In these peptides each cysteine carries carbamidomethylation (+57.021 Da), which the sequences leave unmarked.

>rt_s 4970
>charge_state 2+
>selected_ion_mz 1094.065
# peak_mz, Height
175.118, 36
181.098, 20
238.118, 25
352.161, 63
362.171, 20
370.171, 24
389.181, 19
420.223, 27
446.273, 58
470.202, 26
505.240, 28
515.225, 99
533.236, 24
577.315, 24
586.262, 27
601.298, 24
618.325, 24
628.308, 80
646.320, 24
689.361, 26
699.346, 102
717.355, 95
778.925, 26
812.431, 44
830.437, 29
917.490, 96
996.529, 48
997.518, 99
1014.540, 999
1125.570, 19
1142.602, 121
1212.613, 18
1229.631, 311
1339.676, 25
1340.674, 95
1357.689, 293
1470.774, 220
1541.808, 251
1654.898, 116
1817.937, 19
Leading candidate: GGGPTYLAIQSQPPGSVMGTLR (99%)
PTMs: none
Molecular formula: C95H155N27O30S
Calculated mass: 2186.1154 Da
Cleavages seen: 12 of 21
Precursor neutral mass: 2186.115 Da
Order not fixed by the main ion series: G1-T5, P14-V17, G19-L21
Peak labels:
y1 175.118
b5-H2O 352.161
internal PTY 362.171
b5 370.171
y4 446.273
a6 505.240
b6-H2O 515.225
b6 533.236
y5 577.315
a7 618.325
b7-H2O 628.308
b7 646.320
a8 689.361
b8-H2O 699.346
b8 717.355
b9-H2O 812.431
b9 830.437
y9 917.490
y10-H2O 996.529
y10-NH3 997.518
y10 1014.540
y11-NH3 1125.570
y11 1142.602
y12-NH3 1212.613
y12 1229.631
y13-H2O 1339.676
y13-NH3 1340.674
y13 1357.689
y14 1470.774
y15 1541.808
y16 1654.898

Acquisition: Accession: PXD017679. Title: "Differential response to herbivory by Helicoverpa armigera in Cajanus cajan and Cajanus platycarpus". The origin of the sample is Cajanus cajan. The sample: material: leaf. Enzyme: trypsin. Acquisition was done on Q Exactive HF.